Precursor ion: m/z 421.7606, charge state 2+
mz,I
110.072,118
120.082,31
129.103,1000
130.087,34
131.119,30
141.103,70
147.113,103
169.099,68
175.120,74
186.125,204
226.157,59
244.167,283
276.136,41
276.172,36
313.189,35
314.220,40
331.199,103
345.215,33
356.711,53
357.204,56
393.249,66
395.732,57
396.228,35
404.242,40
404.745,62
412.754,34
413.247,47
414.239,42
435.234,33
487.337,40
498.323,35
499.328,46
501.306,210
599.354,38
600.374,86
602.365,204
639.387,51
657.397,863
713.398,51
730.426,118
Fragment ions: 147.11 y1 +K | 244.17 y2 +P | 331.20 y3 +S | 501.31 y5 +GL | 600.37 y6 +V | 657.40 y7 +G | 393.25 y8^2 +K | 186.13 b2 +GK | 599.35 b7 | 129.10 y1-H2O | 130.09 y1-NH3 | 226.16 y2-H2O | 313.19 y3-H2O | 639.39 y7-H2O | 169.10 b2-NH3 | 412.75 prec-H2O^2 | 413.25 prec-NH3^2
Likeliest peptide: GKGVGLSPK
Confidence in the match: 99%
Close rivals: nothing close
Molecular formula: C37H67N11O11 | Theoretical neutral mass: 841.5022 Da | Share of listed intensity explained: 71% | Bonds covered: 7 of 8 | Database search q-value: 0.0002 | Protein match: YkgJ family cysteine cluster protein (C3Y92_08845, A0A4P6HKY8)

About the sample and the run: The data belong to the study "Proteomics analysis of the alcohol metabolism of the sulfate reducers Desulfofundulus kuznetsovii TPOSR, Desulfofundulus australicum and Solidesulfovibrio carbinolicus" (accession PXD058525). Sample details: material: cells; genotype: wild type; treatment: electron donor: ethanol; dose: 20 mM; medium: sulfate basal medium with cobalt and vitamin B12; time: mid-exponential phase. Enzymatic digestion was performed using trypsin. Spectra were acquired by HCD fragmentation; the instrument was Orbitrap Exploris 480.